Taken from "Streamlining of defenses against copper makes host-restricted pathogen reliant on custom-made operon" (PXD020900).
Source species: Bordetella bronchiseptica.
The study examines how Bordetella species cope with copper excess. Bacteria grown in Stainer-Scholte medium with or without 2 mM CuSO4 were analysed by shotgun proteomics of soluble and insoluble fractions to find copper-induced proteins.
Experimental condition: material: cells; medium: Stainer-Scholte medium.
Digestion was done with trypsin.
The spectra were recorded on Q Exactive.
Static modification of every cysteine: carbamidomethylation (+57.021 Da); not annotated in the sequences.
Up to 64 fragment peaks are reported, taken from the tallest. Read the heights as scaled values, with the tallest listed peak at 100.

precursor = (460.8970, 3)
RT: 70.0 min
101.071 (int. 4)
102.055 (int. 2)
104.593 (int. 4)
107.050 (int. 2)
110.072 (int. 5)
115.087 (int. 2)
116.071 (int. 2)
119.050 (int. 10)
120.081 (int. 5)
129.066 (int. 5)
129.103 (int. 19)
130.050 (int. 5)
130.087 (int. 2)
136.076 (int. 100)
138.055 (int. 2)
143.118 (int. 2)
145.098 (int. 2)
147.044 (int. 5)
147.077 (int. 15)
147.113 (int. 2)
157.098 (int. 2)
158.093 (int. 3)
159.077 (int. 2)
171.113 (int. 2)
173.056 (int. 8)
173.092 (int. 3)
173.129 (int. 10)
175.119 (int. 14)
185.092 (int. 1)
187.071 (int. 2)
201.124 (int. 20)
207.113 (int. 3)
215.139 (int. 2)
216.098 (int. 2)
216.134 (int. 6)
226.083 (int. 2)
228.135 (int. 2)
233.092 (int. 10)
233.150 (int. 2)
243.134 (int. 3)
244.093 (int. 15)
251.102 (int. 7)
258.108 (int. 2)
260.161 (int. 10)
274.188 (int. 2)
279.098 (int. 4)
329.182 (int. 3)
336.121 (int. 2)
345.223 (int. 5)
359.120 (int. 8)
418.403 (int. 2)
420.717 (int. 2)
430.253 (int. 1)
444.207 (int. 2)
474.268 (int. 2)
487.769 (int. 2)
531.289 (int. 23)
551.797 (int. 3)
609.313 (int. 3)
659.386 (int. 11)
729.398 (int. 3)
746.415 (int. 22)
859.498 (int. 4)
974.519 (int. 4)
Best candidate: YDGADLSKGEAVR (99%)
Modifications: none
Formula: C58H93N17O22
Share of listed intensity explained: 69%
Bond coverage: 12 of 12
From protein: 3-hydroxybutyrate dehydrogenase (L490_3675, A0ABR4RLA8)
Taxon: Bordetella bronchiseptica
Order not shown by the fragments: none
Marked peaks:
internal GA-CO	101.071
imm E	102.055
internal GA	129.066
imm Y	136.076
internal AV-CO	143.118
y1-NH3	158.093
internal AD-CO	159.077
internal AV	171.113
internal DG	173.056
internal LS-CO	173.129
y1	175.119
internal AD	187.071
internal LS	201.124
internal SK	216.134
internal DGA	244.093
a2	251.102
internal GEA	258.108
y2	274.188
b2	279.098
b3	336.121
y3	345.223
internal DGAD	359.120
y8^2	430.253
y4	474.268
y9^2	487.769
y5	531.289
y11^2	551.797
y12^2	609.313
y6	659.386
y7-NH3	729.398
y7	746.415
y8	859.498
y9	974.519